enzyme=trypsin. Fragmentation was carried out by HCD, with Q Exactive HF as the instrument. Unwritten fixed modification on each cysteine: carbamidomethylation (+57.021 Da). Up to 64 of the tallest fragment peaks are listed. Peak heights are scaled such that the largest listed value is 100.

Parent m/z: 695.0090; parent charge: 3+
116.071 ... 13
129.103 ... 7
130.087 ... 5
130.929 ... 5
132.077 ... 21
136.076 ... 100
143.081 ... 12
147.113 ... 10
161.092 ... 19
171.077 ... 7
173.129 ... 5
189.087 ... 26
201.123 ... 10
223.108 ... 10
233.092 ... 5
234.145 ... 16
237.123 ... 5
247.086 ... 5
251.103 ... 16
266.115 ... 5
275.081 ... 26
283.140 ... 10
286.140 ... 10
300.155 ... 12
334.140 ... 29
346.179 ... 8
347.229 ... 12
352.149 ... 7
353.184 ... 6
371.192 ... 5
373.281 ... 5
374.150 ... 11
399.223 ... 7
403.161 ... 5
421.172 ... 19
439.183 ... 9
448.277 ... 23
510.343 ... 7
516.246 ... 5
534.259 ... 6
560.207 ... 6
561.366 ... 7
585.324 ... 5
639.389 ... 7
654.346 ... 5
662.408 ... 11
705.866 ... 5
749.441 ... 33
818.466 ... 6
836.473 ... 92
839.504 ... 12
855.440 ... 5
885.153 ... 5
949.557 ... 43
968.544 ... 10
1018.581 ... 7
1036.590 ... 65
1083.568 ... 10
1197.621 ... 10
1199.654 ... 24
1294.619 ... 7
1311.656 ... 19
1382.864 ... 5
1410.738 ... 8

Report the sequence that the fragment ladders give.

Neutral mass 2082.005 Da (precursor m/z 695.0090, 3+).

The y ions, taken from the C-terminus, build up from water plus a proton (19.018):
y1 147.113: +128.095 = K
y3 373.281: +226.168 = tentatively L/I + L/I
y4 510.343: +137.062 = H
y5 639.389: +129.046 = E
y7 839.504: +200.115 = a gap that may be L/I + S, or T + V (this step gives no order)
y8 968.544: +129.040 = E
y9 1083.568: +115.024 = D
y10 1197.621: +114.053 = N
y11 1311.656: +114.035 = N
y12 1410.738: +99.082 = V
From the final y ion to the full peptide (MH+): 672.27 = a gap, left open

b series, N-terminal end first, starting from the mass of a proton (1.007):
b2 275.081: +274.074 = a gap that may be C(+57.02) + N (this step gives no order)
b3 374.150: +99.069 = V
b5 560.207: +186.057 = a gap that may be A + D, or E + G (this step gives no order)

Given the precursor mass, the b ion at 560.207 and the y ion at 1410.738 break bonds that are 113.07 apart: L/I

Sequence with mass gaps: [274.074 Da]V[186.057 Da]LVNNDE[200.115 Da]EH[226.168 Da]K. Any L could be I.

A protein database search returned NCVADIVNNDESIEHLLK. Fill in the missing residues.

NC[Carbamidomethyl] weighs 274.074, for the gap of 274.074.
AD weighs 186.064, for the gap of 186.057.
SI weighs 200.116, for the gap of 200.115.
LL weighs 226.168, for the gap of 226.168.
Total: 2082.005 Da calculated, 2082.005 Da from the precursor.

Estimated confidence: near certain, 99%
Fragment matches:
- b2, 275.08
- y11, 1311.66
- y7, 839.50
- b3, 374.15
- y9, 1083.57
- y8, 968.54
- y10, 1197.62
- y1, 147.11
- y12, 1410.74
- y4, 510.34
- y11-NH3, 1294.62
- y1-H2O, 129.10
- y5, 639.39
- b5, 560.21
- y3, 373.28
- y15(2+), 855.44
- y12(2+), 705.87
- a2, 247.09
- y1-NH3, 130.09